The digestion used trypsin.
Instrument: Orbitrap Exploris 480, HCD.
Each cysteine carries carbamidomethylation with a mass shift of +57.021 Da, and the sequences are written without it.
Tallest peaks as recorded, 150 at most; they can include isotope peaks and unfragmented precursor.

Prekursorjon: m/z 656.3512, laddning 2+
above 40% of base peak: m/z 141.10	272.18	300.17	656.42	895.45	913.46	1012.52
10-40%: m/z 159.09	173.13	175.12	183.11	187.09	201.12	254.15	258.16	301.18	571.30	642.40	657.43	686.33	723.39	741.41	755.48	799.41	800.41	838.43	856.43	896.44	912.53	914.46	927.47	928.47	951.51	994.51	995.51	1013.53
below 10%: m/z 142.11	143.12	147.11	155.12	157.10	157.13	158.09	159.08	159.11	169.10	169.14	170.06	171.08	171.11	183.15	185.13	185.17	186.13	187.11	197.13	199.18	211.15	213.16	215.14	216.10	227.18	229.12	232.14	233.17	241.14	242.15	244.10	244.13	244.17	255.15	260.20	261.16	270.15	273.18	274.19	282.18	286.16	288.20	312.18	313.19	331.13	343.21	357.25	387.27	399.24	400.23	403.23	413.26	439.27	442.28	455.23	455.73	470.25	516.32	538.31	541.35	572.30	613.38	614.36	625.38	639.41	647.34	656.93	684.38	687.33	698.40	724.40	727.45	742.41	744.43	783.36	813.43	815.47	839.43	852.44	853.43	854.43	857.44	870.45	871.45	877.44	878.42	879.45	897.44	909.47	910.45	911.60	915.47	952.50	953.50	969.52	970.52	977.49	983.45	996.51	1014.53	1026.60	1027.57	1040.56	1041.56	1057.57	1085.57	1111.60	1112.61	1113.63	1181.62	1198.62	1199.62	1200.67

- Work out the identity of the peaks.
  175.12 (y_1 +R), 312.18 (y_2 +H), 470.25 (y_4 +SA), 571.30 (y_5 +T), 686.33 (y_6 +D), 799.41 (y_7 +L), 927.47 (y_8 +Q), 1040.56 (y_9 +L), 1111.60 (y_10 +A), 1198.62 (y_11 +S), 201.12 (b_2 +IS), 158.09 (y_1-NH3), 909.47 (y_8-H2O), 910.45 (y_8-NH3), 455.23 (y_8-H2O++), 455.73 (y_8-NH3++), 183.11 (b_2-H2O), 254.15 (b_3-H2O), 173.13 (a_2), 244.17 (a_3), 313.19 (internal ALQ), 572.30 (y_5 M+1), 687.33 (y_6 M+1), 800.41 (y_7 M+1), 928.47 (y_8 M+1), 1041.56 (y_9 M+1), 1112.61 (y_10 M+1), 1199.62 (y_11 M+1)

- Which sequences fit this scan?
  ISALQLDTSAHR (90%)

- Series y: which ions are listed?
  y1, y2, y4, y5, y6, y7, y8, y9, y10 and y11.

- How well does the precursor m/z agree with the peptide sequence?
  We calculate m/z 656.3544, so the error is -4.9 ppm.